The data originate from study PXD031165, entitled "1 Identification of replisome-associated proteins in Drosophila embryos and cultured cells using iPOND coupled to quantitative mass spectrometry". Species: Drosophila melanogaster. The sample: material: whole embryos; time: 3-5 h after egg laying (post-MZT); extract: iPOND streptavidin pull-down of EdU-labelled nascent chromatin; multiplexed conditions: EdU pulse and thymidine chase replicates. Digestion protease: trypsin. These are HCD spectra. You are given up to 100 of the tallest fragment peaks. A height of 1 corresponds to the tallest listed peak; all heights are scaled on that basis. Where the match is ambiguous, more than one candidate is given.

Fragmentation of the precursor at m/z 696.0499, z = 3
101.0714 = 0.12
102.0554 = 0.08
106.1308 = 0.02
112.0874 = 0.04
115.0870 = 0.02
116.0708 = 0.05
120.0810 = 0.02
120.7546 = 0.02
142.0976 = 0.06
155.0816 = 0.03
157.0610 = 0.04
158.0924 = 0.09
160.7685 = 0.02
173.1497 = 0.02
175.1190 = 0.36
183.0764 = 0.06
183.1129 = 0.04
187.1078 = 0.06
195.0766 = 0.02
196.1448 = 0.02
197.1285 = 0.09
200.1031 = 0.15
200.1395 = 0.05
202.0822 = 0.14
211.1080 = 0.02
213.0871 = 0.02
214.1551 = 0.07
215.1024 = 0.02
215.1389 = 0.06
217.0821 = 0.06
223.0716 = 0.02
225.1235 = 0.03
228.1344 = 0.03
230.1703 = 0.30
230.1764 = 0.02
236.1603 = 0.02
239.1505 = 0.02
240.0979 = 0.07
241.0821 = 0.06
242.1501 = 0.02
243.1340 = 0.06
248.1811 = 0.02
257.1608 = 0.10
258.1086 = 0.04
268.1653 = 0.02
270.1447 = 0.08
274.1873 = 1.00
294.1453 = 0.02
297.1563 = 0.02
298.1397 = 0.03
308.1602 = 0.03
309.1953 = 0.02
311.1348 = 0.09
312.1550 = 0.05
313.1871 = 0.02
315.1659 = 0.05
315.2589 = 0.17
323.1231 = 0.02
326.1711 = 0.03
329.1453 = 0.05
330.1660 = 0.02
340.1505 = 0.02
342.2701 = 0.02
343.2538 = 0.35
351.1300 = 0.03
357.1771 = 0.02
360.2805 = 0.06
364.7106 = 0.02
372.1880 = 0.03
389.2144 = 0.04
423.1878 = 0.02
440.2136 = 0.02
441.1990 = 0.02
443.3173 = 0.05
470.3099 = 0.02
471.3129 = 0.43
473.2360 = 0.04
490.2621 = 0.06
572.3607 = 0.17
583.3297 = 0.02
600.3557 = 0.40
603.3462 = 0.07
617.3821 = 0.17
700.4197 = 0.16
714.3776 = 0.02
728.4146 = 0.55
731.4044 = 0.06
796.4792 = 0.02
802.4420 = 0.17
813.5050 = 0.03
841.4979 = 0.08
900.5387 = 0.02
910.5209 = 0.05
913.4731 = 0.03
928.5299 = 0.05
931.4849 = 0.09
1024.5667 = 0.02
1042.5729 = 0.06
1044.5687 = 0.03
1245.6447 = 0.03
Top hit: [TMT6plex]-IQEQISNLEAQITDVR, 99%
Elemental formula: C86[13C]4H153N24[15N]O31 | Intensity explained: 84% | Protein match: Keratin, type I cytoskeletal 9 (KRT9, P35527) | Taxon: Homo sapiens | Observed mass: 2085.128 Da | Residues whose order the peaks leave open: none
Ion assignments:
101.07: immonium Q
102.06: immonium E
112.09: immonium R-NH3
158.09: y1-NH3+
175.12: y1+
187.11: DV-CO internal
197.13: IT-H2O internal
200.10: AQ internal
200.14: NL-CO internal
202.08: SN internal
214.16: QI-CO internal
215.10: DV internal
215.14: IT internal
217.08: TD internal
225.12: LE-H2O internal
228.13: NL internal
230.17: intact tag
240.10: QE-H2O internal
242.15: QI internal
243.13: LE internal
257.16: y2-NH3+
258.11: QE internal
274.19: y2+
297.16: ISN-H2O internal
311.13: EAQ-H2O internal
312.16: ITD-H2O internal
313.19: AQI internal
315.17: ISN internal
315.26: a1+
329.15: EAQ internal
330.17: ITD internal
343.25: b1+
357.18: NLE internal
372.19: y3-NH3+
389.21: y3+
443.32: a2+
471.31: b2+
473.24: y4-NH3+
490.26: y4+
572.36: a3+
583.33: b3-NH3+
600.36: b3+
603.35: y5+
700.42: a4+
714.38: y6-NH3+
728.41: b4+
731.40: y6+
802.44: y7+
813.51: a5+
841.50: b5+
900.54: a6+
910.52: b6-H2O+
913.47: y8-H2O+
928.53: b6+
931.48: y8+
1024.57: b7-H2O+
1042.57: b7+
1044.57: y9+
1245.64: y11+